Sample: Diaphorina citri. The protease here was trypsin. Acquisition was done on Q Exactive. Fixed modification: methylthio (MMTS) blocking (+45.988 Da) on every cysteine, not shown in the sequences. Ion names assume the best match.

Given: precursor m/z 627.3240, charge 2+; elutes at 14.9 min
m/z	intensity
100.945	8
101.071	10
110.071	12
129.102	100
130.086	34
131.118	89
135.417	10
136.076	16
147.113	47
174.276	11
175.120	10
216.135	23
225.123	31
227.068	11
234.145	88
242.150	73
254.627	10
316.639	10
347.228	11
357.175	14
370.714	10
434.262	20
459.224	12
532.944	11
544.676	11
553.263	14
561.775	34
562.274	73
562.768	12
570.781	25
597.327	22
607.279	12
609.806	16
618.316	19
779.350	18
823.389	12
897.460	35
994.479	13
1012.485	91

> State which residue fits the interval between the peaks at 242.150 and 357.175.
The distance between the peaks is 115.025, which fits the residue mass of aspartate (D), 115.027.

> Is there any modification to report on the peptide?
Modifications to report: none.

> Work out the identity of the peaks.
147.113  y1+ +K
234.145  y2+ +S
347.228  y3+ +I
434.262  y4+ +S
597.327  y5+ +Y
897.460  y8+ +GDK
1012.485  y9+ +D
570.781  y10++ +Q
242.150  b2+ +LQ
357.175  b3+ +D
129.102  y1-H2O+
130.086  y1-NH3+
216.135  y2-H2O+
994.479  y9-H2O+
561.775  y10-H2O++
562.274  y10-NH3++
225.123  b2-NH3+
618.316  parent-H2O++
101.071  Q immonium
136.076  Y immonium

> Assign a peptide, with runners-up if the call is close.
LQDGDKYSISK 0.99